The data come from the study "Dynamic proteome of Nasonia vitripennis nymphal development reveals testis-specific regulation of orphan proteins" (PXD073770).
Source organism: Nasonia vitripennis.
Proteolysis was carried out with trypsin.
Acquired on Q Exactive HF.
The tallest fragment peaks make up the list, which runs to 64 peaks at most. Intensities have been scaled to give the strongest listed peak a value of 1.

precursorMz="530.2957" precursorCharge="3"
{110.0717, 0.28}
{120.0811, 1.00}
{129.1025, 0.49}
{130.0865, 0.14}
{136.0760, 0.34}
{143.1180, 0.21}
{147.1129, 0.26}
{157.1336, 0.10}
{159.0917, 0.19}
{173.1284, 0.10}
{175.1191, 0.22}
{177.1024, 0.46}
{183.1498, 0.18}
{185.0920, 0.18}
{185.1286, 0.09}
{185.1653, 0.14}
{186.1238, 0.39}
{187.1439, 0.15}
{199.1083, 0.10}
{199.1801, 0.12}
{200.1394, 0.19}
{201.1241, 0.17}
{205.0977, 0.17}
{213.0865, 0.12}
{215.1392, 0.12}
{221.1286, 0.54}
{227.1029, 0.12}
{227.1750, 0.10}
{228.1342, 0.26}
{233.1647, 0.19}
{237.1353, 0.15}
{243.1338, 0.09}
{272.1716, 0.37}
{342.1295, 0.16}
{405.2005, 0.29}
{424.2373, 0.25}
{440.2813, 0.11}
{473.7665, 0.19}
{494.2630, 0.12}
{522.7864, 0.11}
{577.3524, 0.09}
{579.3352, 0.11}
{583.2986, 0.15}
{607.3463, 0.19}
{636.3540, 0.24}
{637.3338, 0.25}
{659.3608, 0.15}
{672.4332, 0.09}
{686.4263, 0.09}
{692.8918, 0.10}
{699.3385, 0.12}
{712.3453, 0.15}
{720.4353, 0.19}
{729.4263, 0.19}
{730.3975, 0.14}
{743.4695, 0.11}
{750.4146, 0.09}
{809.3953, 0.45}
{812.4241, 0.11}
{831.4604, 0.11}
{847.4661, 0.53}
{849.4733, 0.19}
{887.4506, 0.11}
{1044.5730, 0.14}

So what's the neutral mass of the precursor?
1587.865 Da, obtained as 3 × (m/z − 1.00728).

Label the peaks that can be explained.
175.1191	y1
272.1716	y2
729.4263	y6
1044.5730	y9
522.7864	y9++
579.3352	y10++
636.3540	y11++
692.8918	y12++
205.0977	b2
659.3608	b12++
177.1024	a2
120.0811	imm(F)

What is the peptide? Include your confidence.
GFINLDSLSIKEPR
Estimated confidence: very high
Further peaks fit a co-eluting peptide: DPELIEAFK, charge 2, m/z 531.28; its peaks: y1 147.1129, b2 213.0865, b3 342.1295, y4 494.2630, y5 607.3463, y6 720.4353, y7 849.4733